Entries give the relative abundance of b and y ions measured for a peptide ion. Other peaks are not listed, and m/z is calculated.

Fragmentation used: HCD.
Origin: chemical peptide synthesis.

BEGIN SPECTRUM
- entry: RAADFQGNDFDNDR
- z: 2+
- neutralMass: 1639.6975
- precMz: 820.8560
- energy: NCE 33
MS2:
[414.210,100%] <b4+>
[404.189,77%] <y3+>
[175.119,66%] <y1+>
[975.428,61%] <b9+>
[666.284,59%] <y5+>
[1227.503,55%] <y10+>
[1237.523,49%] <b11+>
[1466.593,28%] <b13+>
[1484.604,12%] <y13+>
[689.337,11%] <b6+>
[952.375,10%] <y8+>
[860.401,8%] <b8+>
[561.278,8%] <b5+>
[299.183,7%] <b3+>
[1122.496,7%] <b10+>
[290.146,5%] <y2+>
[1413.567,5%] <y12+>
[746.358,4%] <b7+>
[1342.529,4%] <y11+>
[1080.434,4%] <y9+>
[895.354,3%] <y7+>
[1351.566,3%] <b12+>
[228.146,3%] <b2+>
[519.216,3%] <y4+>
[781.311,3%] <y6+>
[676.287,2%] <b12++>
[488.218,2%] <b9++>
END SPECTRUM

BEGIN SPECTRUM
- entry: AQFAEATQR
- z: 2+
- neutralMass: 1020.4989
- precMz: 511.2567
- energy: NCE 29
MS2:
[822.410,100%] <y7+>
[200.103,49%] <b2+>
[675.342,43%] <y6+>
[604.305,24%] <y5+>
[475.262,14%] <y4+>
[347.171,12%] <b3+>
[175.119,9%] <y1+>
[404.225,9%] <y3+>
[411.709,3%] <y7++>
END SPECTRUM

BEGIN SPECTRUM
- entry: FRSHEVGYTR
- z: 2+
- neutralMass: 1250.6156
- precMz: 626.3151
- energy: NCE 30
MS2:
[948.453,100%] <y8+>
[595.320,88%] <y5+>
[175.119,87%] <y1+>
[657.310,67%] <b5+>
[474.730,43%] <y8++>
[861.421,37%] <y7+>
[976.464,21%] <b8+>
[528.268,20%] <b4+>
[724.362,19%] <y6+>
[304.177,17%] <b2+>
[756.379,15%] <b6+>
[496.251,12%] <y4+>
[1077.511,12%] <b9+>
[407.204,12%] <b7++>
[276.167,10%] <y2+>
END SPECTRUM

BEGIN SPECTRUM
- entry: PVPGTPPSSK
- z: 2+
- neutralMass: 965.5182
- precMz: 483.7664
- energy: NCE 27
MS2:
[385.706,100%] <y8++>
[770.404,92%] <y8+>
[197.128,32%] <b2+>
[515.282,15%] <y5+>
[673.352,6%] <y7+>
[616.330,3%] <y6+>
[435.240,2%] <y9++>
[418.230,1%] <y4+>
[869.473,1%] <y9+>
[452.250,1%] <b5+>
[147.113,1%] <y1+>
[294.181,1%] <b3+>
[234.145,1%] <y2+>
END SPECTRUM

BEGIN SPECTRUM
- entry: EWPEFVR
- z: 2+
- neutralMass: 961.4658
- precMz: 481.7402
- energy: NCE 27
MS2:
[647.351,100%] <y5+>
[324.179,95%] <y5++>
[550.298,15%] <y4+>
[421.256,15%] <y3+>
[175.119,7%] <y1+>
[316.129,5%] <b2+>
[274.187,3%] <y2+>
[417.219,2%] <y6++>
END SPECTRUM

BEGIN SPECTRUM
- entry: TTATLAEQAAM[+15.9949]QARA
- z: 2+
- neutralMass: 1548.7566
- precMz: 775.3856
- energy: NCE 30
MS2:
[1062.500,100%] <y10+>
[991.463,75%] <y9+>
[734.361,58%] <y7+>
[862.420,57%] <y8+>
[663.324,45%] <y6+>
[1175.584,32%] <y11+>
[375.187,31%] <b4+>
[592.287,28%] <y5+>
[246.156,26%] <y2+>
[445.252,22%] <y4+>
[203.103,19%] <b2+>
[317.193,16%] <y3+>
[1276.631,15%] <y12+>
[274.140,12%] <b3+>
[488.271,9%] <b5+>
[1347.669,9%] <y13+>
[559.309,9%] <b6+>
[887.447,7%] <b9+>
[688.351,4%] <b7+>
[816.410,4%] <b8+>
[531.753,3%] <y10++>
[730.862,3%] <b14++>
[638.819,2%] <y12++>
END SPECTRUM

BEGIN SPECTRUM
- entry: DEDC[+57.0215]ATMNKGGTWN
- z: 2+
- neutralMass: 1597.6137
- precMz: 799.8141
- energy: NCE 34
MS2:
[245.077,100%] <b2+>
[360.104,57%] <b3+>
[133.061,52%] <y1+>
[319.140,29%] <y2+>
[776.369,26%] <y7+>
[1008.457,26%] <y9+>
[662.326,24%] <y6+>
[907.409,22%] <y8+>
[1079.494,14%] <y10+>
[520.134,12%] <b4+>
[692.219,9%] <b6+>
[591.172,8%] <b5+>
[534.231,4%] <y5+>
[1280.488,4%] <b12+>
[1179.441,4%] <b11+>
[540.251,3%] <y10++>
[1239.525,3%] <y11+>
[420.188,3%] <y3+>
[823.260,2%] <b7+>
[1122.419,2%] <b10+>
[937.303,1%] <b8+>
[477.209,1%] <y4+>
END SPECTRUM